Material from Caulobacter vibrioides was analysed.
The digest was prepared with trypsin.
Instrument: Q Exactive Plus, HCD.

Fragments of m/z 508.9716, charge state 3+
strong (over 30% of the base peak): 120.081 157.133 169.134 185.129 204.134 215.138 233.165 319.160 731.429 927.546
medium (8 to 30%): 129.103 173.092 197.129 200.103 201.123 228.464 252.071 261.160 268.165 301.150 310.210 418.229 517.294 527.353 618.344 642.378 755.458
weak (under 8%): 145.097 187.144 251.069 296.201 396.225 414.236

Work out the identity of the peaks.
204.13 = y2 +GK, 319.16 = y3 +D, 418.23 = y4 +V, 517.29 = y5 +V, 618.34 = y6 +T, 731.43 = y7 +L, 927.55 = y9 +PV, 185.13 = b2 +AI, 129.10 = y1-H2O, 301.15 = y3-H2O, 157.13 = a2, 145.10 = int. TA-CO, 169.13 = int. PV-CO, 173.09 = int. TA, 187.14 = int. LT-CO, 197.13 = int. PV, 200.10 = int. AQ, 201.12 = int. TV, 215.14 = int. LT, 310.21 = int. PVL, 396.23 = int. AQPV, 414.24 = int. LTAQ

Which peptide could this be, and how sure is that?
AILTAQPVLTVVDGK
Confidence in the match: confident

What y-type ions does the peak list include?
y2, y3, y4, y5, y6, y7 and y9.

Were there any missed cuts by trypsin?
No site was missed.

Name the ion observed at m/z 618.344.
The ion y6 gives the peak at m/z 618.344; it corresponds to the last 6 residues (TVVDGK), charge 1+.

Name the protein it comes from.
Metal-dependent hydrolase (CCNA_00695, A0A0H3C7L1), residues 525 to 539.